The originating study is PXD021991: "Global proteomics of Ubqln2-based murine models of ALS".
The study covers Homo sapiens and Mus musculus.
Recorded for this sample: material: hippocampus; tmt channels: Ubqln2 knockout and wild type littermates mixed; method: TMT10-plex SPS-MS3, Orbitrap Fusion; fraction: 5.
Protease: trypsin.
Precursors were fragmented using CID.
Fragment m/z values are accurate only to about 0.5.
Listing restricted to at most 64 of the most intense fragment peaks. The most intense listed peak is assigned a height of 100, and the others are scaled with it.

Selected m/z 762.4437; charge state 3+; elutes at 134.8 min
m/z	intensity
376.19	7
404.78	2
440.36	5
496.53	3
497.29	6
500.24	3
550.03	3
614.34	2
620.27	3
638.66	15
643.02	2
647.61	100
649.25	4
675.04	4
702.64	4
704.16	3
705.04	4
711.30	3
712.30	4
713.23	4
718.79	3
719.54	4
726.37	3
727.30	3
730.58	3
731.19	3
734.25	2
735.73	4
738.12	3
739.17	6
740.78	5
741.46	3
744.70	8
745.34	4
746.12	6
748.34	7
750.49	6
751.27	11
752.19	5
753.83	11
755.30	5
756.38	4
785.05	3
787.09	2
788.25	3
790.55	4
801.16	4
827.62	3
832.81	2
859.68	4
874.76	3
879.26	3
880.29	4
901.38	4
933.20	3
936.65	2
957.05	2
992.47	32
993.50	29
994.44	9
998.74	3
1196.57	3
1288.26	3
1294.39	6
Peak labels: 376.19 y1+ +K[TMT6plex]; 901.38 y6+; 1196.57 y9+ +PTP; 647.61 y10++ +P; 711.30 b5+; 992.47 b8+ +PAL; 638.66 y10-H2O++
Potential peptides: {"[TMT6plex]-EIPAAPALPPTPTPTPEK[TMT6plex]": "99%"}
Formula: C100[13C]8H175N21[15N]2O30
Calculated mass: 2284.3084 Da
Mass error: +0.4 ppm
Explained intensity: 39%
Bonds covered: 5 of 17
Protein: Protein PRRC2A (Prrc2a, Q7TSC1)
Protein positions: 525-542
Observed mass: 2284.309 Da